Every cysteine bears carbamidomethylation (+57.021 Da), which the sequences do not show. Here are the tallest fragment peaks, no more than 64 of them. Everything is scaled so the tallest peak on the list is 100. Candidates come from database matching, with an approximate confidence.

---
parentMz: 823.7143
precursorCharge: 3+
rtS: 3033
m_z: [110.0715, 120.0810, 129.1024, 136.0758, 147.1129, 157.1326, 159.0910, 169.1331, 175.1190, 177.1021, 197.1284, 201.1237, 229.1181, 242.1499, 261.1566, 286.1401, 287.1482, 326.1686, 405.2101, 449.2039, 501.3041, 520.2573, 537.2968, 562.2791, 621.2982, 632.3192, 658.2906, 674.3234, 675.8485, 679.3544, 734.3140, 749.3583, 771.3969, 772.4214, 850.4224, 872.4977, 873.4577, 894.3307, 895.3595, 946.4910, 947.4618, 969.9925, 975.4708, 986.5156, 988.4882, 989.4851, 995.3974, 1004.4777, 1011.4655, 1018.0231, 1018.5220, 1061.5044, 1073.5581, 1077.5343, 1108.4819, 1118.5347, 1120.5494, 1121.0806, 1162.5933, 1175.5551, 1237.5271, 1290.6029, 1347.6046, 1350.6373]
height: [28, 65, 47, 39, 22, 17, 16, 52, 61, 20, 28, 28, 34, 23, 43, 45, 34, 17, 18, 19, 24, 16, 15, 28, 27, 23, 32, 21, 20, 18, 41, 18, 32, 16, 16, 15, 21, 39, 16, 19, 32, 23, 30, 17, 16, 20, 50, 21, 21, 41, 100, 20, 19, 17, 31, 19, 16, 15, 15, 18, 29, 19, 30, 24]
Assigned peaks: 175.1190 is y1; 520.2573 is y4; 621.2982 is y5; 749.3583 is y6; 850.4224 is y7; 947.4618 is y8; 1004.4777 is y9; 1061.5044 is y10; 1118.5347 is y11; 1175.5551 is y12; 1347.6046 is y14; 658.2906 is b6; 975.4708 is b9; 110.0715 is H immonium; 120.0810 is F immonium
Likeliest peptide: TNHSAFLFGFGDGGGGPTQTMVDR [firm, 99%]
Formula: C107H157N31O35S | Monoisotopic mass: 2468.1179 Da | Precursor error: +1.3 ppm | Explained intensity: 25% | Cleavages seen: 13 of 23 | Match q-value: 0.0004 | Measured neutral mass: 2468.121 Da | Stretches of unproven order: T1-F6, L7-G9, G11-D12, M21-D23
Looks chimeric with: LDGFPPGRPSLDNLDQICLPSR/3 at m/z 823.08, with 229.1181 is b2; 286.1401 is b3; 632.3192 is y5; 873.4577 is y7; 988.4882 is y8

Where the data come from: Taxonomy: Bos taurus. The sample: strain: Holstein; material: rumen epithelium. Cleavage enzyme: trypsin. The instrument was Q Exactive HF, and the fragmentation method was HCD.